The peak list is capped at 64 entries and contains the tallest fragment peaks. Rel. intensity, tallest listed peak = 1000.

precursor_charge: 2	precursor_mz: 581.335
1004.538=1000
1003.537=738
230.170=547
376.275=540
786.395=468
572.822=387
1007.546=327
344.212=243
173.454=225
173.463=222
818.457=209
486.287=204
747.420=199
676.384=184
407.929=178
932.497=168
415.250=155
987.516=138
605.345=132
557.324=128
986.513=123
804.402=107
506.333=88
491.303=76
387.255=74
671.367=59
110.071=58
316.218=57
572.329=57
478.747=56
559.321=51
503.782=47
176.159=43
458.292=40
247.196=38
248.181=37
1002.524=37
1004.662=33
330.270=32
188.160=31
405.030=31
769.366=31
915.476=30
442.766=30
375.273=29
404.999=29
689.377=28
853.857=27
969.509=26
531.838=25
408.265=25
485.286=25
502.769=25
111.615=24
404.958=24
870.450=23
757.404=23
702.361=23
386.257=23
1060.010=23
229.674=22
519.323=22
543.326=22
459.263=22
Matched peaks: y1 +K(tmt) = 376.275, y2 +D = 491.303, y3 +N = 605.345, y4 +A = 676.384, y5 +A = 747.420, y6 +A = 818.457, b1 +(tmt)-N = 344.212, b2 +A = 415.250, b3 +A = 486.287, b4 +A = 557.324, b5 +N = 671.367, b6 +D = 786.395, b6-NH3 = 769.366, a1 = 316.218, a2 = 387.255, a3 = 458.292, p-H2O++ = 572.329, p-NH3++ = 572.822, cleaved tag = 230.170
Candidates, best first: {"(tmt)-NAAANDK(tmt)": 0.99}
Modifications: a TMT 6/10/11-plex tag on the N-terminus and a TMT 6/10/11-plex tag on K7 | Calculated monoisotopic mass: 1160.6555 Da | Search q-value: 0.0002 | From protein: Cytoplasmic dynein 1 heavy chain 1 (DYNC1H1, Q14204) | Position in protein: 3233-3239 | Order not shown by the fragments: none

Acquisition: Biological source: Homo sapiens. Recorded for this sample: material: sperm from semen; clinical group: normal. The digest was prepared with trypsin. Run on Orbitrap Fusion, fragmented with HCD.